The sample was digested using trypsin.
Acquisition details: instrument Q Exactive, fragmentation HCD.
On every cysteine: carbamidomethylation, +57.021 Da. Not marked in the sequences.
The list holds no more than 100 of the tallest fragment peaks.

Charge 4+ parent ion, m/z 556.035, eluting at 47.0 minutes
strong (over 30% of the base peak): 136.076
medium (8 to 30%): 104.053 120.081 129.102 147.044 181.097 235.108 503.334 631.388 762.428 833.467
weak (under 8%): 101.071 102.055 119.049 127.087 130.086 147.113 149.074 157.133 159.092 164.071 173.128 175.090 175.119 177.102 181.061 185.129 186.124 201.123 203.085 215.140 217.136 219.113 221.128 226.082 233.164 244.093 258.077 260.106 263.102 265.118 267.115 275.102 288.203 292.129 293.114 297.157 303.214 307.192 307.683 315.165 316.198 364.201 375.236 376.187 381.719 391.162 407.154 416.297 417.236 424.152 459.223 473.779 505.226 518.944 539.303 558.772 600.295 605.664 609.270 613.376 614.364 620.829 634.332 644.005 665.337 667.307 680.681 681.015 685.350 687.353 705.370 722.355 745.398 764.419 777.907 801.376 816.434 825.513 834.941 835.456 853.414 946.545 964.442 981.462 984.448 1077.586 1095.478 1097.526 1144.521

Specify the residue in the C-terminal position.
K = lysine.

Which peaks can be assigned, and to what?
147.113 (y_1 +K) | 303.214 (y_2 +R) | 416.297 (y_3 +L) | 503.334 (y_4 +S) | 631.388 (y_5 +Q) | 316.198 (y_5++) | 762.428 (y_6 +M) | 381.719 (y_6++) | 833.467 (y_7 +A) | 417.236 (y_7++) | 946.545 (y_8 +I) | 473.779 (y_8++) | 1077.586 (y_9 +M) | 539.303 (y_9++) | 620.829 (y_10++ +Y) | 685.350 (y_11++ +E) | 777.907 (y_13++ +GK) | 518.944 (y_13+++) | 605.664 (y_15+++ +FL) | 644.005 (y_16+++ +D) | 292.129 (b_2 +YQ) | 407.154 (b_3 +D) | 667.307 (b_5 +FL) | 981.462 (b_8 +GKE) | 1144.521 (b_9 +Y) | 129.102 (y_1-H2O) | 130.086 (y_1-NH3) | 613.376 (y_5-H2O) | 614.364 (y_5-NH3) | 307.192 (y_5-H2O++) | 307.683 (y_5-NH3++) | 745.398 (y_6-NH3) | 816.434 (y_7-NH3) | 275.102 (b_2-NH3) | 964.442 (b_8-NH3) | 157.133 (internal IA-CO) | 173.128 (internal SL-CO) | 175.090 (internal AM-CO) | 185.129 (internal IA) | 186.124 (internal GK) | 201.123 (internal SL) | 203.085 (internal AM) | 235.108 (internal DF-CO) | 244.093 (internal QD) | 260.106 (internal MQ) | 263.102 (internal DF) | 265.118 (internal EY-CO) | 293.114 (internal EY) | 297.157 (internal GKE-H2O) | 315.165 (internal GKE) | 376.187 (internal DFL) | 391.162 (internal QDF) | 424.152 (internal EYM) | 101.071 (Q immonium) | 102.055 (E immonium) | 104.053 (M immonium) | 120.081 (F immonium) | 136.076 (Y immonium)

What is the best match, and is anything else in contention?
- YQDFLGKEYMIAMQSLRK - confident

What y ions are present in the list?
y1, y2, y3, y4, y5, y6, y7, y8, y9, y10, y11, y13, y15 and y16.

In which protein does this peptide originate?
Serotransferrin-1 (tf1, P80426), residues 652 to 669; the same sequence is also encoded elsewhere (other genes: 3).

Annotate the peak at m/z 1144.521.
That peak, m/z 1144.521, is b_9: the first 9 residues (YQDFLGKEY), charge 1+.

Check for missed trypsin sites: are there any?
Cleavage was missed after K7 and R17, for a total of 2.